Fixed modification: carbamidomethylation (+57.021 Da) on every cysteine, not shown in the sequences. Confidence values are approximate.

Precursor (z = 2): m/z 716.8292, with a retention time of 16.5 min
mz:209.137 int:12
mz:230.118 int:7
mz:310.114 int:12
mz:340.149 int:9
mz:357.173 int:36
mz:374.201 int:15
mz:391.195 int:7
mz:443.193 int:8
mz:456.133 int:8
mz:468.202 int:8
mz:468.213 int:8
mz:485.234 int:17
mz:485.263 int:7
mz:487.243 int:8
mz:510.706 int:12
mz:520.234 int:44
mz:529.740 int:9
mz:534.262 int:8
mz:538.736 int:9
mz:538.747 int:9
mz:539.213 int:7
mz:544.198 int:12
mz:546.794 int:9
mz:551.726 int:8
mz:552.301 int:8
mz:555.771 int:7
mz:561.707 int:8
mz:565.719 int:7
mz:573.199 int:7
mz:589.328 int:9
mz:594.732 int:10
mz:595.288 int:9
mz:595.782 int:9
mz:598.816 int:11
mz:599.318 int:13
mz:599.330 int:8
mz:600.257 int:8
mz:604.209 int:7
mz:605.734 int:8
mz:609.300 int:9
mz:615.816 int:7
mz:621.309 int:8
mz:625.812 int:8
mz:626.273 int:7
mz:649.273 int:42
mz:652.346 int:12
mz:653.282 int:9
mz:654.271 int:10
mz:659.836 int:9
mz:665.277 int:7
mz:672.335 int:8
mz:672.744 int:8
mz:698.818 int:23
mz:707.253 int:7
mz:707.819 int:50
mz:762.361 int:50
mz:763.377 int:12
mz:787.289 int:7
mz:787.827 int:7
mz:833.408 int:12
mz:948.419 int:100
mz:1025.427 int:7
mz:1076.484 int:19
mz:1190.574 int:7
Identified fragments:
mz,ion
391.20,y3 +SER
520.23,y4 +E
649.27,y5 +E
762.36,y6 +L
833.41,y7 +A
948.42,y8 +N[+0.9840]
1076.48,y9 +Q
538.75,y9++
595.29,y10++ +L
357.17,b3 +QDL
485.23,b4 +Q
600.26,b5 +N[+0.9840]
529.74,y9-H2O++
340.15,b3-NH3
468.21,b4-NH3
653.28,b6-H2O
654.27,b6-NH3
1025.43,b9-NH3
707.82,parent-H2O++
Candidate: QDLQN[+0.9840]ALEESER [confident, 99%]
Theoretical neutral mass: 1431.6478 Da
From protein: Ankycorbin (RAI14, Q9P0K7)
Location: 537-548

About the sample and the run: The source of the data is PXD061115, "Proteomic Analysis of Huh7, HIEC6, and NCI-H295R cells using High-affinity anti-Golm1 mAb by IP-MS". Sample from Homo sapiens. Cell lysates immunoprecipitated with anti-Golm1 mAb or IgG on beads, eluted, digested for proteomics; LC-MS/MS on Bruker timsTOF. Sample conditions: strain: NCI-H295R; treatment: control IgG pull-down; extract: immunoprecipitation. The protease here was trypsin. These spectra were measured on Bruker Daltonics timsTOF series.